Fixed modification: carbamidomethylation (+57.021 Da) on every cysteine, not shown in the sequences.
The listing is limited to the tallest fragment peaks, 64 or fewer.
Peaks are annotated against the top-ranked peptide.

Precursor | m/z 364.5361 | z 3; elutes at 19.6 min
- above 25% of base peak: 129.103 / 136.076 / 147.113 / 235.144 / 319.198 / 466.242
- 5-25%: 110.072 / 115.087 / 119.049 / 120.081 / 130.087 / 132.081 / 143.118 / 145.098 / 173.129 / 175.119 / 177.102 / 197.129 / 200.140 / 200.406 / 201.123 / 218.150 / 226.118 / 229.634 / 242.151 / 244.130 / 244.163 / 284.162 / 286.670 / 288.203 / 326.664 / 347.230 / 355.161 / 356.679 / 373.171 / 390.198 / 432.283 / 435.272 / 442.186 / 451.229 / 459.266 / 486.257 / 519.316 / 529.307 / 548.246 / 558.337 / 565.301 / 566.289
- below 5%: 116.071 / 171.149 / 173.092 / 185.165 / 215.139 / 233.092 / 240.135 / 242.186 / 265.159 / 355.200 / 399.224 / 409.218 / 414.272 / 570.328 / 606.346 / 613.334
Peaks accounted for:
- 129.10: y1-18
- 130.09: y1-17
- 147.11: y1
- 200.14: y2-18
- 201.12: y2-17
- 218.15: y2
- 226.12: b2-18
- 244.13: b2
- 319.20: y3
- 355.16: b3-18
- 373.17: b3
- 414.27: y4-18
- 432.28: y4
- 486.26: b4
- 519.32: y5
- 606.35: y6
Likeliest peptide: DKEISSLTAK, 0.99
Chemical formula: C46H82N12O18
Theoretical neutral mass: 1090.5870 Da
Organism: Tenebrio molitor
Observed mass: 1090.586 Da
Order not fixed by the main ion series: D1-K2

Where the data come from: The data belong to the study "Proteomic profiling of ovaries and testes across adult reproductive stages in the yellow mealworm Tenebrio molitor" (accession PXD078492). Organism(s): Tenebrio molitor. Gonad proteins digested to peptides; EASY-nLC 1200 with C18 trap and 15 cm analytical column, 120-min gradient, Q Exactive HF, data-dependent acquisition. Recorded for this sample: material: ovary; time: 1 days post-eclosion. The digest was prepared with trypsin. Spectra from Q Exactive HF, fragmentation method HCD.